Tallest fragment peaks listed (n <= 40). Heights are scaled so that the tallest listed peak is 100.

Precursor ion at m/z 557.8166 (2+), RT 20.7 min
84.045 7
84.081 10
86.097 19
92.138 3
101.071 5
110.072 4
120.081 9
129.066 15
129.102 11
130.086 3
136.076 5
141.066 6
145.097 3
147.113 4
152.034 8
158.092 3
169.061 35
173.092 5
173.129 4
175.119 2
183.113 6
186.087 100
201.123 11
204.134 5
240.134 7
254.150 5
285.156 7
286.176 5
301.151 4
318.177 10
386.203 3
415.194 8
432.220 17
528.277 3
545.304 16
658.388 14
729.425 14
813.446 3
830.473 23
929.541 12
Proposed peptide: GQVTALLNNGK (confident)
Modifications: none
Mass error: +4.0 ppm
Bond coverage: 9 of 10
Taxon: Roseburia intestinalis
Neutral mass: 1113.619 Da
Fragment ions:
84.045 7 immonium Q-NH3
84.081 10 immonium K-NH3
86.097 19 immonium L/I
92.138 3 ?
101.071 5 immonium Q
110.072 4 ?
120.081 9 ?
129.066 15 ?
129.102 11 y1-H2O
130.086 3 y1-NH3
136.076 5 ?
141.066 6 ?
145.097 3 TA-CO internal
147.113 4 y1
152.034 8 ?
158.092 3 a2
169.061 35 b2-NH3
173.092 5 TA internal
173.129 4 VT-CO internal
175.119 2 ?
183.113 6 VT-H2O internal
186.087 100 b2
201.123 11 VT internal
204.134 5 y2
240.134 7 ?
254.150 5 ?
285.156 7 b3
286.176 5 TAL internal
301.151 4 y3-NH3
318.177 10 y3
386.203 3 b4
415.194 8 y4-NH3
432.220 17 y4
528.277 3 y5-NH3
545.304 16 y5
658.388 14 y6
729.425 14 y7
813.446 3 y8-NH3
830.473 23 y8
929.541 12 y9

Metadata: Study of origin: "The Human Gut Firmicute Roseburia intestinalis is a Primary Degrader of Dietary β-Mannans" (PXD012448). The biological material was derived from Roseburia intestinalis L1-82. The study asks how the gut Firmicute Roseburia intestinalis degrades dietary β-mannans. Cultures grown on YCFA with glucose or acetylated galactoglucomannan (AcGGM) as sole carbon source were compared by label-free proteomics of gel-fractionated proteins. Recorded for this sample: strain: L1-82; genome: PRJNA30005; medium: YCFA with 0.5% acetylated galactoglucomannan; time: mid-exponential phase. Protease used: trypsin. Run on Q Exactive, fragmented with HCD.